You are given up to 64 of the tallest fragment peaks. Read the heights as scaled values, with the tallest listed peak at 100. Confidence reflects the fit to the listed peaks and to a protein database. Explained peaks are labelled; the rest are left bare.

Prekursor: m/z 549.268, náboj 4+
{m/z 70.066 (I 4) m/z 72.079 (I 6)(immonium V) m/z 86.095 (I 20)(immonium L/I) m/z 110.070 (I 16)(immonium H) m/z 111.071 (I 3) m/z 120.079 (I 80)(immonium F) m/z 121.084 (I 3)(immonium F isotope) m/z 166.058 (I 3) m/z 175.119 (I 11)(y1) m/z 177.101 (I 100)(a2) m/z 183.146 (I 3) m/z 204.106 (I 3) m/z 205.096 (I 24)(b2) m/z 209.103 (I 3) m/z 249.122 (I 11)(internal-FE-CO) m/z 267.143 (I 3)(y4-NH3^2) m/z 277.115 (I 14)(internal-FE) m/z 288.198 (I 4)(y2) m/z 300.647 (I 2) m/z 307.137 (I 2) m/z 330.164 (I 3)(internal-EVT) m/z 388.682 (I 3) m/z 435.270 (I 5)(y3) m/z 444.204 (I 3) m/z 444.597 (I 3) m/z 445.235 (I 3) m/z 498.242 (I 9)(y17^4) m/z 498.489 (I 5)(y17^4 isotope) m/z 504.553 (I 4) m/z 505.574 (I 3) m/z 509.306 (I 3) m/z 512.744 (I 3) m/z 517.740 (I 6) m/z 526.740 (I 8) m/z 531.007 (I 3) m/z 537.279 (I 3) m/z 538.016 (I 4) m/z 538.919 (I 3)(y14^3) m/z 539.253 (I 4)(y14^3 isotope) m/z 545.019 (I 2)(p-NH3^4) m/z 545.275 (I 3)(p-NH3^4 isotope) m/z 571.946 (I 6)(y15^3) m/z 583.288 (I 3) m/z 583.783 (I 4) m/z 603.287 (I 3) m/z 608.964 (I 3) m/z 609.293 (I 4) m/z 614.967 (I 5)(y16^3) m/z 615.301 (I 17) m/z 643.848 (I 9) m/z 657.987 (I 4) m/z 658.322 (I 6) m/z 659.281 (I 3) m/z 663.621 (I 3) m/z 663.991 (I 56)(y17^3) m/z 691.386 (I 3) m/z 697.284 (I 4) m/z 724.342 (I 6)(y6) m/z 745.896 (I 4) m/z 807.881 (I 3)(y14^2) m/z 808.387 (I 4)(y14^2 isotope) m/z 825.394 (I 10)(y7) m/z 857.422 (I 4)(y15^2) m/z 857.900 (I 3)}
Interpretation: GFFEVTHDVSHLTCADFLR (prob. 99%)
Calculated mass: 2193.0313 Da; Matched intensity: 74%; Bonds covered: 9 of 18; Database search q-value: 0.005; Precursor neutral mass: 2193.043 Da; Stretches of unproven order: G1-F2, T6-L12, C14-D16

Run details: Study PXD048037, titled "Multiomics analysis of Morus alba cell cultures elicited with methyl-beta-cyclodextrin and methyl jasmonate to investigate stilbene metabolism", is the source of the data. The biological material was derived from Morus alba. Sample details: material: suspension culture cells; extract: total protein, phenol extraction, tryptic digest. The proteins had been digested by trypsin. These are CID spectra acquired on 6550 iFunnel Q-TOF LC/MS.